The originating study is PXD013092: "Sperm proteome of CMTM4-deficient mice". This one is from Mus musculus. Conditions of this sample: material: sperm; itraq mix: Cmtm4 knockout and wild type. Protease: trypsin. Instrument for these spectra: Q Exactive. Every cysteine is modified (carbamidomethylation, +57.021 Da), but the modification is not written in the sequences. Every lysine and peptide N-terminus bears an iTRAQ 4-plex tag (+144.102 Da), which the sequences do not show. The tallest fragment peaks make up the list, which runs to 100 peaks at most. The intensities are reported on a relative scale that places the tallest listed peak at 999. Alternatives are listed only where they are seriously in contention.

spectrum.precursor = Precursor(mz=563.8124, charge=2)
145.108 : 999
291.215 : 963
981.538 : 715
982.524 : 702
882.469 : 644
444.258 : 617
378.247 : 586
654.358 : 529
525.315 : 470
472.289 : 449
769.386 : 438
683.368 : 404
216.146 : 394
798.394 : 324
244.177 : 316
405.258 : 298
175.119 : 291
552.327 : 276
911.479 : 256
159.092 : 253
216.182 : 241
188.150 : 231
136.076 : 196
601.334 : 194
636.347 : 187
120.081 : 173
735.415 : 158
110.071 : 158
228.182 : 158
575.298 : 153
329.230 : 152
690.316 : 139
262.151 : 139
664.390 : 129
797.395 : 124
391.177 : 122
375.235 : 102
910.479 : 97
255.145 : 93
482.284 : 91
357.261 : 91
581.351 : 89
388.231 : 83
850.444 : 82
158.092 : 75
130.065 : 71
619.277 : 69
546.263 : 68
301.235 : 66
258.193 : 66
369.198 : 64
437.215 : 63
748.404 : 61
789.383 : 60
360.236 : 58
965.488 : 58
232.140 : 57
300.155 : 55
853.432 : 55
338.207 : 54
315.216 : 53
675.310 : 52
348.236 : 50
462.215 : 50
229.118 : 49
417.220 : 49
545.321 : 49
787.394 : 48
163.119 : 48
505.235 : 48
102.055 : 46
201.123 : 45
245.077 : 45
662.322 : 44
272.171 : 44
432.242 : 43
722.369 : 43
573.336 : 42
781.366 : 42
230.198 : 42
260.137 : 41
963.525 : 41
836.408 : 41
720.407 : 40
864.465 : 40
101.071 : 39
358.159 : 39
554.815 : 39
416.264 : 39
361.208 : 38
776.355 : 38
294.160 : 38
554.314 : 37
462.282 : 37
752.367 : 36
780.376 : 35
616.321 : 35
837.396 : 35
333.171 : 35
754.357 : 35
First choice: AIDMFNK 99%
Formula: C45[13C]6H83N11[15N]2O13S; Matched intensity: 35%; Cleavages seen: 6 of 6; Precursor neutral mass: 1125.610 Da; Residues whose order the peaks leave open: none
Peak identities:
120.081 → imm F
145.108 → cleaved tag
188.150 → a1
216.146 → b1
291.215 → y1
301.235 → a2
329.230 → b2
388.231 → y2-NH3
405.258 → y2
416.264 → a3
444.258 → b3
552.327 → y3
575.298 → b4
683.368 → y4
722.369 → b5
780.376 → y5-H2O
781.366 → y5-NH3
798.394 → y5
836.408 → b6
911.479 → y6